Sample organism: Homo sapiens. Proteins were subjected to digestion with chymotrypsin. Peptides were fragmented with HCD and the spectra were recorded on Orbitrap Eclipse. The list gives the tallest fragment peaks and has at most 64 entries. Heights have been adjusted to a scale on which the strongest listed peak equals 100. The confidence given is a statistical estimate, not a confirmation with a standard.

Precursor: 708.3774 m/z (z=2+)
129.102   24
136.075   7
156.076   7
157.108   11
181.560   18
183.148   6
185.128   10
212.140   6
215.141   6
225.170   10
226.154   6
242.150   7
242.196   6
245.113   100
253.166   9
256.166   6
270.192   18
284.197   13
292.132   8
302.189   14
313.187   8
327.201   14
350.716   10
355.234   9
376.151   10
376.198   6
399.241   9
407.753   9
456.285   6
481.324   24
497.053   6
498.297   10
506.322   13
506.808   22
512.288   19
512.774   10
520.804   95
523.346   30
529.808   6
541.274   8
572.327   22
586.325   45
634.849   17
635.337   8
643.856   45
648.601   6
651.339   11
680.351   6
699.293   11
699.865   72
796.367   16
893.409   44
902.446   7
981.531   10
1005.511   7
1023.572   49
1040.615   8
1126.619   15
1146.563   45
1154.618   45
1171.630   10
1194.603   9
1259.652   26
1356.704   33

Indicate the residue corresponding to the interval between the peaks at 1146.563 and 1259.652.
The gap equals 113.089 and corresponds to leucine or isoleucine (L/I), which has a residue mass of 113.084.

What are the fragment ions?
245.113 y2 +PE
376.151 y3 +M
699.293 y6 +PPE
796.367 y7 +P
893.409 y8 +P
1146.563 y10 +PR
1259.652 y11 +L
270.192 b2 +RL
523.346 b4 +PR
407.753 b7++ +PPP
456.285 b8++ +P
1040.615 b9 +E
520.804 b9++
1171.630 b10 +M
586.325 b10++
634.849 b11++ +P
253.166 b2-NH3
506.322 b4-NH3
350.716 b6-NH3++
399.241 b7-NH3++
1023.572 b9-NH3
512.288 b9-NH3++
1154.618 b10-NH3
242.196 a2
699.865 precursor-NH3++

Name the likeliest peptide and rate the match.
RLPRPPPPEMPE
Conf.: very strong

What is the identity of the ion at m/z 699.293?
At m/z 699.293 the ion is y6, which denotes the last 6 residues (PPEMPE), charge 1+.

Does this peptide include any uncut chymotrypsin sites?
No site was missed.